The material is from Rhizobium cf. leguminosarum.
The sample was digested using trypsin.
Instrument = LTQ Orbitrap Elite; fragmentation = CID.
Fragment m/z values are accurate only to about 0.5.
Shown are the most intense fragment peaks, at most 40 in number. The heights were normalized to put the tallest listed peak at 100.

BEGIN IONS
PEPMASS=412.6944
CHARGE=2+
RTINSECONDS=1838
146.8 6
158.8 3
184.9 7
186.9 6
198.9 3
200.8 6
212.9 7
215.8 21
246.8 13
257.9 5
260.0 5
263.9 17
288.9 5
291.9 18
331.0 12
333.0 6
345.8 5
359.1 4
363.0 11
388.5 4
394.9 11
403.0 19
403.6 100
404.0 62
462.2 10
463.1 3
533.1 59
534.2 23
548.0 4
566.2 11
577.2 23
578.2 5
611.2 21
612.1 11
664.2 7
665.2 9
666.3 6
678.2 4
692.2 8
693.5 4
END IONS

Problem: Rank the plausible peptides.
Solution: C[Carbamidomethyl]MAMALK - 0.99

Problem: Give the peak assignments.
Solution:
p-H2O++	403.6
y5	533.1
y5 isotope	534.2
b2	291.9
a2	263.9
y3	331.0
b3	363.0
y4	462.2
y6	664.2
y1	146.8
y2	260.0
b6	678.2
y4 isotope	463.1

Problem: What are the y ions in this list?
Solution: y1, y2, y3, y4, y5 and y6.

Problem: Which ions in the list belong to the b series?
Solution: b2, b3 and b6.

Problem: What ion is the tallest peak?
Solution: The peak at m/z 403.6 is assigned to p-H2O++, which represents the whole peptide after loss of water.